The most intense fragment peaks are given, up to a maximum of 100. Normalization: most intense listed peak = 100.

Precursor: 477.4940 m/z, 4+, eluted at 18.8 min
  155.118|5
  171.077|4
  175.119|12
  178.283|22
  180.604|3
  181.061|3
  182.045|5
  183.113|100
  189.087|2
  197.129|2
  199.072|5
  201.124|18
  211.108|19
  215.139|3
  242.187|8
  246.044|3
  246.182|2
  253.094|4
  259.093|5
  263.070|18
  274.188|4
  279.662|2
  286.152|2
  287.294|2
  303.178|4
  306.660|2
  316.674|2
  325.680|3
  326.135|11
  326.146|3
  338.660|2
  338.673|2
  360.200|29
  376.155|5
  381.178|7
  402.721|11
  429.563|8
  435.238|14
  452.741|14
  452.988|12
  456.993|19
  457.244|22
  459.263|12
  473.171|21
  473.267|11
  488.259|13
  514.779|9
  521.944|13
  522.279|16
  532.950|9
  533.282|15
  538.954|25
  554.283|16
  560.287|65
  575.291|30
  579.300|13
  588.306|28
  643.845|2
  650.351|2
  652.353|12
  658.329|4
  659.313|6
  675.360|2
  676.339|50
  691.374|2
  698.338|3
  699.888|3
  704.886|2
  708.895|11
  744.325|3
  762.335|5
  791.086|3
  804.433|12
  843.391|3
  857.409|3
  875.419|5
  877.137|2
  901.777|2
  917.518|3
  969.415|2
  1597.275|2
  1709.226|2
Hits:
  EVDM[+15.9949]LKEELKTSQGQR [firm, 99%]
Modified residues: oxidation on M4; Intensity explained: 57%; Bond coverage: 13 of 15; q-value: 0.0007; Observed mass: 1905.947 Da; Residues the ladder does not order: E1-V2
Explained peaks:
ion	m/z
internal TS-H2O	171.077
y1	175.119
y3^2	180.604
internal TS	189.087
a2	201.124
b2-H2O	211.108
internal LK	242.187
internal EE	259.093
internal DM[+15.9949]	263.070
y2-NH3	286.152
y2	303.178
b3-H2O	326.135
y6^2	338.673
y3	360.200
internal DM[+15.9949]L	376.155
y7^2	402.721
y11^3	435.238
y8^2	459.263
b4-H2O	473.171
y4	488.259
y9-H2O^2	514.779
y13^3	521.944
y13^3 iso1	522.279
y14^3	560.287
y5	575.291
y10-H2O^2	579.300
y10^2	588.306
y11-NH3^2	643.845
y11^2	652.353
y6-H2O	658.329
y6-NH3	659.313
y6	676.339
y12-H2O^2	699.888
y12^2	708.895
y7	804.433
b7-H2O	843.391
y8	917.518

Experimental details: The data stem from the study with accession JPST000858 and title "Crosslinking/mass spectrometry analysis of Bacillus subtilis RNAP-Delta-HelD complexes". The sample: organism: Bacillus subtilis; material: purified RNA polymerase complex; genotype: RNAP from helD and rpoE (delta) deletion strain; treatment: HelD added; extract: SEC-enriched crosslinked peptides; fraction: SEC fraction 8. Proteins were proteolysed with trypsin. Mass spectrometer: Orbitrap Fusion Lumos.